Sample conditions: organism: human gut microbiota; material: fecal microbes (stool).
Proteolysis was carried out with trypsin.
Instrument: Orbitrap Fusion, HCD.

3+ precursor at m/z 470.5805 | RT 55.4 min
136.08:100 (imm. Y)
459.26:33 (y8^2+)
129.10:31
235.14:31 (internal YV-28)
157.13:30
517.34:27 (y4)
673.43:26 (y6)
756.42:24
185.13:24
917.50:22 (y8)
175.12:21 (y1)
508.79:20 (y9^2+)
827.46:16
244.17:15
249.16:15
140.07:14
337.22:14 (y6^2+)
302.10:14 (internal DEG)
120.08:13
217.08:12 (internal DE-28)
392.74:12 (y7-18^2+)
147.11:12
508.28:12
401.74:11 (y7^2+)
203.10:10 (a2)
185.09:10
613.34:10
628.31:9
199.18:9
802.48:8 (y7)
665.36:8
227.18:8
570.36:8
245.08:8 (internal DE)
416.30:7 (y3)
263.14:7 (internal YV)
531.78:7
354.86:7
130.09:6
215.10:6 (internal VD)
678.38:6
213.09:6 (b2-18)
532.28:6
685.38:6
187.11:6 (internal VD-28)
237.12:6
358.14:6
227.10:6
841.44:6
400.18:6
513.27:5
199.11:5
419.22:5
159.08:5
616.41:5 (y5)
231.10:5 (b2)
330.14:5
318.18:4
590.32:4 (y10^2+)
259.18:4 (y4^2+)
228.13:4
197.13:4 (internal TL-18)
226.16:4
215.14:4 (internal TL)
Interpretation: ETYVDEGVTLKR, probability 99%
Elemental formula: C61H100N16O22
Matched intensity: 54%
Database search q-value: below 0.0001
Order not fixed by the main ion series: E1-T2, L10-K11